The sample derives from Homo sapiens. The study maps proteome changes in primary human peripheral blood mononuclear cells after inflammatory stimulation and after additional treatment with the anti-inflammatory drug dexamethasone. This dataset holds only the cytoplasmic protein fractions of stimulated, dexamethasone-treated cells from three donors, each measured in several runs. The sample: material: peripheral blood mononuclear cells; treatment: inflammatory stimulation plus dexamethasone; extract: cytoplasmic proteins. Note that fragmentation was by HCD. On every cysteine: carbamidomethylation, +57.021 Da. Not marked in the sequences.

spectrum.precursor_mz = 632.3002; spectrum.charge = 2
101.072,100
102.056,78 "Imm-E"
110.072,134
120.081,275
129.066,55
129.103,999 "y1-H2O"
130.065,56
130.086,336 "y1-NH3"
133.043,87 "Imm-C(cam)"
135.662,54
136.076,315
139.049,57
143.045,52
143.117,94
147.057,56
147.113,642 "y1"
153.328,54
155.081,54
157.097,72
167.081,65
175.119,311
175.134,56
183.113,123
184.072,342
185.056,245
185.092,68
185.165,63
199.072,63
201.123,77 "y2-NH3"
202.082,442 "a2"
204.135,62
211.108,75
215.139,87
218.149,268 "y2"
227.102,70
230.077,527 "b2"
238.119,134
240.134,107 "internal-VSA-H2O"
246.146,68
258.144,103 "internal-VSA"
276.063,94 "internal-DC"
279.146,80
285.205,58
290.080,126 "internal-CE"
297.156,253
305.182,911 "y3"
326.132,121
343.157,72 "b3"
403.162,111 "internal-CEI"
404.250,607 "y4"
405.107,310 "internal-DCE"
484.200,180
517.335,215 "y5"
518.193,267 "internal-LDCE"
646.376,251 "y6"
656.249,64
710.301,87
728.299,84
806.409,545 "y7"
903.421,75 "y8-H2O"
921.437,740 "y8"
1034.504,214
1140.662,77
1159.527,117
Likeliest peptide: [Carbamyl]-DALDCEIVSAK
Confidence: secure, 99%
Modifications: carbamylation on the N-terminus
Precursor mass error: +3.6 ppm
Bonds covered: 9 of 10
Protein's organism: Homo sapiens
Observed mass: 1262.586 Da
Order taken from the database: D1-A2